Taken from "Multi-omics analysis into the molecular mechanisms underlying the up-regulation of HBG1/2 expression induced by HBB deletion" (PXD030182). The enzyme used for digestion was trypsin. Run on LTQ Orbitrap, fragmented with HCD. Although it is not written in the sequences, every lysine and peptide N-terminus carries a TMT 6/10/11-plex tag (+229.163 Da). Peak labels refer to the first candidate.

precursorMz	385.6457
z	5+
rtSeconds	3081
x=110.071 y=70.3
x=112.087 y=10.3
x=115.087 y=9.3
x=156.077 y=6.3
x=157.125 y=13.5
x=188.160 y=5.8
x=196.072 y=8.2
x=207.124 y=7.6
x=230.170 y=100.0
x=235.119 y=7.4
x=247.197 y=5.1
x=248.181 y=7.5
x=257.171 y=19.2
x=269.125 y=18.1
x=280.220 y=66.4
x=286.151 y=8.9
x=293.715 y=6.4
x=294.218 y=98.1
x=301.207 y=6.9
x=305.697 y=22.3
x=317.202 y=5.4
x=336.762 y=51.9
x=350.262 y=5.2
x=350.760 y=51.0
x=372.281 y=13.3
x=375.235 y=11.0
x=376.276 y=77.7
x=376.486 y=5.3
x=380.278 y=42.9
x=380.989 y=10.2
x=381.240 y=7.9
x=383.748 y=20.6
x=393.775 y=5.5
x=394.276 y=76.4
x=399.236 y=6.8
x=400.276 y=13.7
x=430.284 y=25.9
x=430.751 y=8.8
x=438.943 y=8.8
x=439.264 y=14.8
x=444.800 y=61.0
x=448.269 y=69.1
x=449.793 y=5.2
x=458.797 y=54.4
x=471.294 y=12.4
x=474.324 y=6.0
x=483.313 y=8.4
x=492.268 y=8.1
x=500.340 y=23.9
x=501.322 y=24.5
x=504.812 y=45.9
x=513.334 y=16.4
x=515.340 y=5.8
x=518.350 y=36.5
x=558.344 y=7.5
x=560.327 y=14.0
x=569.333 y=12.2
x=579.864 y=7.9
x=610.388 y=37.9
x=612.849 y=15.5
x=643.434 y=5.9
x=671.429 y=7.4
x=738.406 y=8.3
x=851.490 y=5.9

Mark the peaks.
* 110.07 = Imm-H
* 112.09 = Imm-R-NH3
* 207.12 = PH-CO internal
* 230.17 = tag ion
* 235.12 = PH internal
* 257.17 = y2 2+
* 286.15 = ER internal
* 294.22 = b1 2+
* 305.70 = y3 2+
* 350.76 = b2 2+
* 375.24 = y4-NH3 2+
* 376.28 = y1
* 383.75 = y4 2+
* 394.28 = b3 2+
* 399.24 = LER internal
* 438.94 = b7 3+
* 439.26 = y5-H2O 2+
* 448.27 = y5 2+
* 449.79 = b4-H2O 2+
* 458.80 = b4 2+
* 471.29 = b8 3+
* 504.81 = y6 2+
* 513.33 = y2
* 515.34 = b5 2+
* 560.33 = y7-H2O 2+
* 569.33 = y7 2+
* 579.86 = b6 2+
* 610.39 = y3
* 612.85 = y8 2+

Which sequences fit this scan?
KLSELERPHK (secure, 99%)

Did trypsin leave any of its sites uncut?
1, located after K1.

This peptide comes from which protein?
Elongin-A (ELOA, Q14241), residues 135 to 144.